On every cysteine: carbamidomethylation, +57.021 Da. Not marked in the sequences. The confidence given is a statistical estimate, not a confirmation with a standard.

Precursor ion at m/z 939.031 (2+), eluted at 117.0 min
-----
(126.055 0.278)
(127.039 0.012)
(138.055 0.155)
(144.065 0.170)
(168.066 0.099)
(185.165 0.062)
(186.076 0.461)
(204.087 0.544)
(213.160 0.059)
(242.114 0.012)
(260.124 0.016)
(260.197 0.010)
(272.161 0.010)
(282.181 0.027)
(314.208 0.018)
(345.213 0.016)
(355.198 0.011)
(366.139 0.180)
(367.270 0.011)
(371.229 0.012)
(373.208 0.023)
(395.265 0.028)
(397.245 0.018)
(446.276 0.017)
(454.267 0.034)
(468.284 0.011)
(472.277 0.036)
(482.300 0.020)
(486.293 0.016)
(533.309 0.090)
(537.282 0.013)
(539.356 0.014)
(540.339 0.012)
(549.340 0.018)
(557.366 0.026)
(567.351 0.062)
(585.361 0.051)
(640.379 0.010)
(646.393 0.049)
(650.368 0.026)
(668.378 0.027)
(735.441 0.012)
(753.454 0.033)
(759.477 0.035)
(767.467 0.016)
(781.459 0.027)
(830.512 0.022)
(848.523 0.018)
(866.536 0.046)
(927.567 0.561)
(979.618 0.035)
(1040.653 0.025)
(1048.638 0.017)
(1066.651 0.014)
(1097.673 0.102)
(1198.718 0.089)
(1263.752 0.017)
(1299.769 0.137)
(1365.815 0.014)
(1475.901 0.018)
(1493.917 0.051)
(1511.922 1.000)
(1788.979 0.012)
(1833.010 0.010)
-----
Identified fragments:
y2 260.197
y3 446.276
y4 533.309
y5 646.393
y6 759.477
y7 830.512
y8 927.567
y9 1040.653
y10 1097.673
y10++ 549.340
y11 1198.718
y12 1299.769
b2 213.160
b3 314.208
b5 472.277
b6 585.361
b8 753.454
b9 866.536
b10 979.618
b11 1066.651
b13 1365.815
y10-H2O++ 540.339
b4-H2O 397.245
b5-H2O 454.267
b6-H2O 567.351
b8-H2O 735.441
b9-H2O 848.523
b11-H2O 1048.638
a2 185.165
a6 557.366
oxonium HexNAc fragment 138.055
oxonium HexNAc fragment 144.065
oxonium HexNAc-2H2O 168.066
oxonium HexNAc-H2O 186.076
oxonium HexNAc 204.087
oxonium HexHexNAc 366.139
Y0 1511.922
TTG-H2O internal 242.114
TTG internal 260.124
TGL internal 272.161
LPA internal 282.181
LTTG internal 373.208
LPAL internal 395.265
PALIS internal 482.300
PALISW internal 668.378
Sequence: VLTTGLPALISWIK + O-linked sugar of composition HexNAc1Hex1 (+365.132 Da) (site open)
Estimated probability: 90%

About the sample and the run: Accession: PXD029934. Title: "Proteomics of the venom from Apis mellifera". Origin (species): Apis mellifera. Experimental condition: material: crude venom. Cleaved with trypsin. The peptides were measured on Q Exactive HF-X.